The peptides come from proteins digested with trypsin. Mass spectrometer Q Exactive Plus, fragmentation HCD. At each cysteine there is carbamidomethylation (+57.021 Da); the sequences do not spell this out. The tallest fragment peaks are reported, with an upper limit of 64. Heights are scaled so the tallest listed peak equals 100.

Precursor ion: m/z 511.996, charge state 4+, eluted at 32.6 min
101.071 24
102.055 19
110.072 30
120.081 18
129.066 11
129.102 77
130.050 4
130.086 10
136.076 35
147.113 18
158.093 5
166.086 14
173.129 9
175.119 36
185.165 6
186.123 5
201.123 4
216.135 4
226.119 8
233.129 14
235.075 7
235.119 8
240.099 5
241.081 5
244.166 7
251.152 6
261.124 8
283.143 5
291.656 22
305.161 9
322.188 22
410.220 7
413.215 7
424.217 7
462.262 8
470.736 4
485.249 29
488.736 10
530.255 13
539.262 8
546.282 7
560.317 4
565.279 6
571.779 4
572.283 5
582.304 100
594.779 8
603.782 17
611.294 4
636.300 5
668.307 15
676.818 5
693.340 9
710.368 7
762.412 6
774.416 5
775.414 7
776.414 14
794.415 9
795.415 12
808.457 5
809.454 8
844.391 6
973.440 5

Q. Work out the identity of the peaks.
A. 175.119 = y1; 322.188 = y2; 485.249 = y3; 582.304 = y4; 291.656 = y4^2+; 235.075 = b2; 710.368 = b6; 424.217 = b7^2+; 283.143 = b7^3+; 488.736 = b8^2+; 539.262 = b9^2+; 603.782 = b10^2+; 668.307 = b11^2+; 158.093 = y1-NH3; 305.161 = y2-NH3; 565.279 = y4-NH3; 693.340 = b6-NH3; 530.255 = b9-H2O^2+; 594.779 = b10-H2O^2+; 216.135 = int SK; 226.119 = int QP; 233.129 = int PY-CO; 235.119 = int PH; 251.152 = int HL; 261.124 = int PY; 101.071 = Imm-Q; 102.055 = Imm-E; 110.072 = Imm-H; 120.081 = Imm-F; 136.076 = Imm-Y

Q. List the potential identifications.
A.
1) M[Oxidation]SKPHLHETEEQPYFR | almost certain

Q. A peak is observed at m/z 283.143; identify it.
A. The signal at m/z 283.143 corresponds to b7^3+, namely the first 7 residues (MSKPHLH), charge 3+.